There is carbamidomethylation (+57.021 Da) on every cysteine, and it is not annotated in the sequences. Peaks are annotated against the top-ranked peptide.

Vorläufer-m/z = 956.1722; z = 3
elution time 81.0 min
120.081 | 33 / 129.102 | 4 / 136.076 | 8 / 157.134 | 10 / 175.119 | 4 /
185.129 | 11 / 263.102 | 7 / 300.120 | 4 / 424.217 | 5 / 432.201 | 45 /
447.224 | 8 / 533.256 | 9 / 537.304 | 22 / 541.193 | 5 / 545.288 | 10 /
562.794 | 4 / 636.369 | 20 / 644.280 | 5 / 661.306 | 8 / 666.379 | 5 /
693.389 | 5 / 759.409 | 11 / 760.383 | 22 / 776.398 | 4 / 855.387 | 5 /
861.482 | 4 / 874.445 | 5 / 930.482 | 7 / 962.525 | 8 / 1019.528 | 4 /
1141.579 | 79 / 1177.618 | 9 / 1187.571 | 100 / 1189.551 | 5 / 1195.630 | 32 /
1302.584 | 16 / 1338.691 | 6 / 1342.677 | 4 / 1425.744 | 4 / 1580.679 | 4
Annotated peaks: imm(F) (120.08); y1-18 (129.10); imm(Y) (136.08); y5 (533.26); b10^2 (562.79); y6-17 (644.28); y6 (661.31); b6 (666.38); y7 (760.38); y9 (930.48); y11 (1141.58); b11-18 (1177.62); b11 (1195.63); b12 (1342.68); y14 (1425.74)
First choice: KPLPTEPPYTAFVGNLPNGIVQGDVDK
P(correct): 90%
Modifications: none | Formula: C131H204N32O40 | Calculated mass: 2865.4913 Da | Explained intensity: 42% | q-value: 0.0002 | Source protein: Eukaryotic translation initiation factor 4H (409379, A0A7M7R619)

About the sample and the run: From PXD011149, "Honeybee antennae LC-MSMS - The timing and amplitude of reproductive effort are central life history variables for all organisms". The sample was sourced from Apis mellifera. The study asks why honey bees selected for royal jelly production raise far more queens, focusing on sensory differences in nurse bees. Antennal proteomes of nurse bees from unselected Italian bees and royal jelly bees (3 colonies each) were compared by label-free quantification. enzyme=trypsin. Measured on Q Exactive.